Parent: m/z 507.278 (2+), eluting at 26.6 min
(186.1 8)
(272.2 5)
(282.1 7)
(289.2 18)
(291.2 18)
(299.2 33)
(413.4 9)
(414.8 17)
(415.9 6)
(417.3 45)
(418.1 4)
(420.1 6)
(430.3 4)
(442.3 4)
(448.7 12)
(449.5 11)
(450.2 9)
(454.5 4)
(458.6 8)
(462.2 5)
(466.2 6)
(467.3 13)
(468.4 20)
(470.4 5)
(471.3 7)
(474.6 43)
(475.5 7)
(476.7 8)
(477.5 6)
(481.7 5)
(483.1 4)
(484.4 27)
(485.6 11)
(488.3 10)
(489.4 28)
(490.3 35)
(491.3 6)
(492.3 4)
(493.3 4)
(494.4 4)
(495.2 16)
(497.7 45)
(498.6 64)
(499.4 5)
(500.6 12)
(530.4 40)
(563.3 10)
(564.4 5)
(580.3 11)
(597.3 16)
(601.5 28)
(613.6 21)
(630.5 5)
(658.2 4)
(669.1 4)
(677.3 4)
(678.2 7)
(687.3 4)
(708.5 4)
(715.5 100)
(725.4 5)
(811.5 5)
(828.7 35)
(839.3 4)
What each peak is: y2 +NR 289.2, y3 +Q 417.3, y4 +I 530.4, y5 +A 601.5, y6 +N 715.5, y7 +L 828.7, y7^2 414.8, y8^2 +A 450.2, b2 +NA 186.1, b3 +L 299.2, b4 +N 413.4, b5 +A 484.4, b6 +I 597.3, b7 +Q 725.4, y2-17 272.2, b3-17 282.1, b5-18 466.2, b5-17 467.3, b6-17 580.3, b7-17 708.5, parent-18^2 498.6
Suggested sequence: NALNAIQNR (prob. 99%)
Mods: none; Theoretical neutral mass: 1012.5414 Da; Bond coverage: 7 of 8; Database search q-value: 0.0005; Order not shown by the fragments: N8-R9

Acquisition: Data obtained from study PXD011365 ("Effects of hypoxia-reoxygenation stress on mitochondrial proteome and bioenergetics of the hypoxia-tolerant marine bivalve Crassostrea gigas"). The analysed material came from Magallana gigas. Sample details: material: gill mitochondria. The protein sample was treated with trypsin for digestion. The spectra were recorded with CID fragmentation. Expect fragment mass errors of up to 0.5 m/z.